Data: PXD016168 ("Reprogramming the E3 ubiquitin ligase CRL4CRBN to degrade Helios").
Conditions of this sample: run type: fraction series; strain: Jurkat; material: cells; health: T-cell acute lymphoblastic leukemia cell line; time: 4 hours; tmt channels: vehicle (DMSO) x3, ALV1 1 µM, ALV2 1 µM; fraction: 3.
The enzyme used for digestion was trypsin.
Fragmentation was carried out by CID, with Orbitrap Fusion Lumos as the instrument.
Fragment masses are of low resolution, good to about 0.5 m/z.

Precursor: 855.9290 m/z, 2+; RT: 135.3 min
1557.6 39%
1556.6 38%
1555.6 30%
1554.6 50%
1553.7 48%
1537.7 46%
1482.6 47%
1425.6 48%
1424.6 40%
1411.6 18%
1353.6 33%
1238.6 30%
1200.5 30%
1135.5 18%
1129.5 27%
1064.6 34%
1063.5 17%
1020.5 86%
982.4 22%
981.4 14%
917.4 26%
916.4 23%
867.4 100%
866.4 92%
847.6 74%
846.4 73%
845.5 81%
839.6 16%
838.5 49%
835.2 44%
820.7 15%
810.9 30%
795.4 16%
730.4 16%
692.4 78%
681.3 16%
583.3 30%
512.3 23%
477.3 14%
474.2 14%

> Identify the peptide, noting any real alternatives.
#1 [+229.1629]-GPQAFDAFC[+57.0215]EALR (0.99)

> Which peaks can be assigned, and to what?
ion	m/z
y7+	866.4
b6+	845.5
y12+	1424.6
b4+	583.3
b3+	512.3
b7+	916.4
b8+	1063.5
b5+	730.4
y6+	795.4
y8+	981.4

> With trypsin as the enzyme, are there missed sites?
There are none.

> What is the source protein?
Caspase-2 (CASP2, P42575), residues 95 to 107.

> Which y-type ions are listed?
y6, y7, y8 and y12.